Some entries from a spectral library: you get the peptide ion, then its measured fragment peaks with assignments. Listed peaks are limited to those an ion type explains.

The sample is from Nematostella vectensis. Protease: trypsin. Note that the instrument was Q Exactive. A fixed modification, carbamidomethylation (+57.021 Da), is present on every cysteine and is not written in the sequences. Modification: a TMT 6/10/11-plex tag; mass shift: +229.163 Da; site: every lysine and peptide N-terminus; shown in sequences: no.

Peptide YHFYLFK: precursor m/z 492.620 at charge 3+
110.071 | 14.5 (imm H) / 120.080 | 100.0 (imm F) / 136.075 | 35.6 (imm Y) / 230.169 | 19.0 (cleaved tag) / 283.143 | 5.5 (int(FY-CO)) / 311.137 | 2.2 (int(FY)) / 365.237 | 4.2 (a1) / 376.274 | 23.5 (y1) / 393.232 | 18.9 (b1) / 420.712 | 3.0 (b4++) /
502.295 | 31.3 (a2) / 523.342 | 37.3 (y2) / 530.290 | 78.6 (b2) / 636.424 | 20.6 (y3) / 649.363 | 10.3 (a3) / 677.357 | 29.2 (b3) / 799.487 | 7.3 (y4) / 812.426 | 7.9 (a4) / 840.423 | 2.9 (b4)
Certainty: 0.99

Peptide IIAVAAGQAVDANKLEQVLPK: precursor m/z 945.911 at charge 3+
230.169 | 71.2 (cleaved tag) / 315.257 | 21.4 (a1) / 343.252 | 46.8 (b1) / 376.274 | 12.6 (y1) / 428.341 | 3.6 (a2) / 456.336 | 29.3 (b2) / 473.326 | 100.0 (y2) / 527.372 | 38.3 (b3) / 586.409 | 17.4 (y3) / 626.440 | 28.1 (b4) /
685.477 | 5.1 (y4) / 697.477 | 23.0 (b5) / 768.514 | 15.1 (b6) / 813.534 | 5.3 (y5) / 825.534 | 6.3 (b7) / 953.593 | 6.1 (b8) / 1024.630 | 7.0 (b9) / 1055.660 | 3.6 (y7) / 1412.916 | 4.0 (y8) / 1597.995 | 19.3 (y10) /
1713.019 | 4.1 (y11) / 1781.057 | 6.5 (b14) / 1812.089 | 3.0 (y12) / 2023.186 | 4.6 (b16) / 2068.205 | 5.4 (y15) / 2139.243 | 4.7 (y16) / 2151.243 | 7.6 (b17) / 2210.279 | 6.3 (y17) / 2250.320 | 7.4 (b18) / 2363.390 | 5.4 (b19) /
2380.384 | 3.8 (y19) / 2476.443 | 5.6 (y20-NH3)
Certainty: 0.99

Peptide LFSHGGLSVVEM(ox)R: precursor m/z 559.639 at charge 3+
110.071 | 100.0 (imm H) / 111.073 | 5.3 (imm H 13C) / 120.081 | 6.1 (imm F) / 158.092 | 4.1 (y1-NH3) / 175.119 | 12.0 (y1) / 230.170 | 13.4 (cleaved tag) / 258.155 | 17.0 (y2-CH4SO) / 315.258 | 4.2 (a1) / 322.154 | 4.1 (y2) / 343.253 | 10.6 (b1) /
387.198 | 3.6 (y3-CH4SO) / 486.266 | 9.3 (y4-CH4SO) / 490.322 | 16.0 (b2) / 549.358 | 5.5 (a3) / 577.353 | 38.6 (b3) / 585.334 | 8.3 (y5-CH4SO) / 672.366 | 20.8 (y6-CH4SO) / 686.417 | 26.5 (a4) / 696.401 | 7.0 (b4-H2O) / 714.412 | 23.0 (b4) /
736.363 | 3.6 (y6) / 771.433 | 29.3 (b5) / 785.450 | 4.2 (y7-CH4SO) / 828.455 | 40.7 (b6) / 842.470 | 9.3 (y8-CH4SO) / 899.492 | 19.3 (y9-CH4SO) / 913.543 | 11.3 (a7) / 941.538 | 6.7 (b7) / 1010.560 | 15.4 (b8-H2O) / 1028.572 | 6.2 (b8) /
1109.628 | 4.5 (b9-H2O)
Certainty: 0.99